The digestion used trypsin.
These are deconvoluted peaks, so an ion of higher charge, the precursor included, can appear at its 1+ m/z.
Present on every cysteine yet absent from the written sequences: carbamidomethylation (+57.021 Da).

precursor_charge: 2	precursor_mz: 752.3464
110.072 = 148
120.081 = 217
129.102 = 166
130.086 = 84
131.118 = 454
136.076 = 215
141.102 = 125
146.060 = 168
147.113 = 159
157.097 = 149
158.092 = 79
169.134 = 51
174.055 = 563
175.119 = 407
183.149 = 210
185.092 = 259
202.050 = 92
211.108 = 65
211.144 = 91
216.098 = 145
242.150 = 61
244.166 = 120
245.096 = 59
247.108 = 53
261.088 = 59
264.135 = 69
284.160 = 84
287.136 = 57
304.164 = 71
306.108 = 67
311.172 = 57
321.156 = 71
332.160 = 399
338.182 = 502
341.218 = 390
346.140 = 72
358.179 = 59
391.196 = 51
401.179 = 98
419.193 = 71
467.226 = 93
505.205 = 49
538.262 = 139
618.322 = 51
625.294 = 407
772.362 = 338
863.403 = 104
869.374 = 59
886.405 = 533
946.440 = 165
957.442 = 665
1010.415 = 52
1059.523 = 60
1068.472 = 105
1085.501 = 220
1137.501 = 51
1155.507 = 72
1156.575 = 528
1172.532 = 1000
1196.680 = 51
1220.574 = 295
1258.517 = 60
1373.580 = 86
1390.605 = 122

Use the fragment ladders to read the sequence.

Neutral precursor mass: 1502.678 Da, from m/z 752.3464 at charge 2+.

y ladder from the C-terminus, baseline water + proton = 19.018:
y1 175.119: +156.101 = R
y2 338.182: +163.063 = Y
y3 467.226: +129.044 = E
y4 538.262: +71.036 = A
y5 625.294: +87.032 = S
y6 772.362: +147.068 = F
y7 886.405: +114.043 = N
y8 957.442: +71.037 = A
y9 1085.501: +128.059 = Q
y10 1172.532: +87.031 = S
y? 1390.605: +218.073 = a gap (could be A + M(+15.99), or M + S, in either order)
Beyond the last y ion, up to the whole peptide (MH+): 113.08 = L/I

Stepping through the b ions from the N-terminus, beginning from a proton (1.007):
b? 332.160: +331.153 = a gap of unknown composition
b? 419.193: +87.033 = S

Together the steps give L[218.073 Da]SQANFSAEYR, with each open stretch written as its mass. Any L could be I.

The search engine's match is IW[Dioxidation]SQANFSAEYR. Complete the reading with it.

W[Dioxidation] accounts for the 218.073 gap (calc. 218.069).
Calculated mass 1502.679 Da; observed 1502.678 Da.

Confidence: 0.90
Fragment annotation:
175.119	y1
338.182	y2
467.226	y3
538.262	y4
625.294	y5
772.362	y6
886.405	y7
957.442	y8
1085.501	y9
1172.532	y10
1390.605	y11
332.160	b2
419.193	b3
158.092	y1-NH3
321.156	y2-NH3
869.374	y7-NH3
1068.472	y9-NH3
1155.507	y10-NH3
1373.580	y11-NH3
401.179	b3-H2O
304.164	a2
391.196	a3
216.098	internal SQ
287.136	internal SQA
306.108	internal W[Dioxidation]S
505.205	internal W[Dioxidation]SQA
120.081	Imm-F
136.076	Imm-Y